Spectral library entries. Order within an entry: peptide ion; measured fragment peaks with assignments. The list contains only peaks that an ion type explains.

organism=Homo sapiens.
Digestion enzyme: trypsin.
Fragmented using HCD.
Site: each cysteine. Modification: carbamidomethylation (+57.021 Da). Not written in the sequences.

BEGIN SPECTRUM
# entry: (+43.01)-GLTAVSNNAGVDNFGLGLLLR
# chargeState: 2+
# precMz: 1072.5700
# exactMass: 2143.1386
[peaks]
368.1923;100 <b4-H2O>
297.1556;62 <b3-H2O>
1659.8833;56 <y16>
1273.7239;49 <y12>
1117.6390;39 <y10>
386.2033;37 <b4>
175.1187;35 <y1>
120.0808;31 <imm F>
1002.6145;30 <y9>
485.2708;24 <b5>
1344.7683;23 <y13>
315.1648;23 <b3>
571.3900;22 <y5>
741.4986;19 <y7>
1572.8357;18 <y15>
1458.7963;15 <y14>
401.2859;14 <y3>
214.1178;12 <b2>
288.2030;12 <y2>
888.5627;11 <y8>
1216.7072;11 <y11>
173.0923;10 <internal TA>
227.1748;10 <internal LL>
215.1377;6 <internal LT>
871.4202;5 <b9>
199.1799;5 <internal LL-CO>
1642.8547;5 <y16-NH3>
197.1280;5 <internal LT-H2O>
258.1443;5 <internal AVS>
664.3671;5 <y13-NH3^2>
187.1446;5 <internal LT-CO>
END SPECTRUM
Confidence in the match: 0.99

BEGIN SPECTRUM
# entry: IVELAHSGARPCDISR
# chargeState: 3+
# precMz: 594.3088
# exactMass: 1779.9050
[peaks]
185.1644;100 <a2>
784.8817;98 <y14^2>
213.1592;51 <b2>
663.8186;48 <y12^2>
628.3001;46 <y11^2>
720.3605;36 <y13^2>
110.0713;28 <imm H>
342.2015;26 <b3>
559.7709;26 <y10^2>
375.2341;22 <y3>
834.4156;20 <y15^2>
556.6130;19 <y15^3>
209.1028;18 <internal AH>
175.1185;15 <y1>
776.3745;14 <y14-NH3^2>
523.5906;12 <y14^3>
229.1176;10 <internal VE>
775.8755;9 <y14-H2O^2>
480.5762;9 <y13^3>
201.1228;8 <internal IS>
516.2552;7 <y9^2>
215.1385;6 <internal EL-CO>
181.1079;5 <internal AH-CO>
747.3441;4 <y6>
243.1333;3 <internal EL>
314.2066;3 <a3>
117.0658;3 <internal SG-CO>
173.1280;3 <internal IS-CO>
133.0428;3 <imm C(cam)>
102.0551;3 <imm E>
455.2853;3 <b4>
145.0604;3 <internal SG>
END SPECTRUM
Confidence in the match: 0.99

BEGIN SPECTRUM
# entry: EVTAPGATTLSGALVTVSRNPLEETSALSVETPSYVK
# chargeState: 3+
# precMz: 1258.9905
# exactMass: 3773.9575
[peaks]
1009.5175;100 <y9>
593.3287;94 <y5>
694.3742;68 <y6>
823.4175;65 <y7>
922.4866;41 <y8>
1122.6017;39 <y10>
383.1926;29 <b4-H2O>
1193.6371;26 <y11>
1280.6741;24 <y12>
941.4957;20 <b10>
925.4710;19 <y17^2>
1381.7272;17 <y13>
401.2045;16 <b4>
340.1871;16 <internal PLE>
312.1559;15 <b3-H2O>
1156.5916;15 <b13>
147.1127;14 <y1>
469.2294;13 <internal PLEE>
246.1810;13 <y2>
330.1649;13 <b3>
1269.6733;11 <b14>
626.3145;10 <b7>
1028.5266;10 <b11>
1511.7482;10 <y14 13C>
229.1178;8 <b2>
805.4078;8 <y7-H2O>
727.3643;8 <b8>
1510.7552;8 <y14>
1195.6216;8 <y22-NH3^2>
201.1227;5 <a2>
373.2086;5 <a4>
570.2738;4 <internal PLEET>
130.0861;4 <y1-NH3>
211.1434;4 <internal PL>
327.1653;4 <internal TAPG>
991.5195;4 <y9-H2O>
1251.6552;4 <b14-H2O>
END SPECTRUM
Confidence in the match: 0.99

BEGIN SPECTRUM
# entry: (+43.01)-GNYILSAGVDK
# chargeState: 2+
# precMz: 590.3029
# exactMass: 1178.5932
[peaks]
689.3809;100 <y7>
215.0771;56 <b2>
378.1398;52 <b3>
802.4649;48 <y8>
576.2963;45 <y6>
350.1447;43 <a3>
136.0755;42 <imm Y>
147.1124;35 <y1>
129.1020;32 <y1-H2O>
262.1384;31 <y2>
130.0860;25 <y1-NH3>
201.1230;24 <internal LS>
418.2278;22 <y4>
489.2697;18 <y5>
965.5207;13 <y9>
183.1123;10 <internal LS-H2O>
157.0968;9 <internal GV>
491.2244;9 <b4>
361.2071;7 <y3>
216.0975;7 <internal SAG>
END SPECTRUM
Confidence in the match: 0.99

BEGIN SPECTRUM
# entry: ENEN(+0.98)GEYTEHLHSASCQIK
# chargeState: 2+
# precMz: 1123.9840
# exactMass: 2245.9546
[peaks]
1114.9762;100 <parent-H2O^2>
880.9055;92 <y15^2 13C>
880.4064;77 <y15^2>
930.4473;53 <y8>
793.3838;37 <y7>
1180.5829;25 <y10>
937.9216;23 <y16^2>
1043.5389;22 <y9>
1317.5271;21 <b11>
994.3948;19 <b17^2>
985.3835;18 <b17-H2O^2>
706.3568;15 <y6>
1573.7551;15 <y13>
635.3185;15 <y5>
1050.9355;14 <b18^2>
1410.6716;14 <y12>
1454.5873;14 <b12>
871.9012;14 <y15-NH3^2>
1204.4529;12 <b10>
548.2861;12 <y4>
1042.4148;12 <b18-NH3^2>
1002.4413;11 <y17^2>
929.4086;11 <y16-NH3^2>
388.2543;10 <y3>
1309.6224;9 <y11>
1612.6578;8 <b14>
260.1958;5 <y2>
370.2446;5 <y3-H2O>
656.2160;5 <b6-H2O>
226.0816;4 <b2-H2O>
1059.4508;4 <y18^2>
871.3891;4 <y15-H2O^2>
355.1229;4 <b3-H2O>
674.2231;3 <b6>
1186.4220;3 <b10-H2O>
705.8464;3 <y12^2>
1524.5986;3 <b13-NH3>
302.0999;3 <internal EN(+0.98)G>
END SPECTRUM
Confidence in the match: 0.99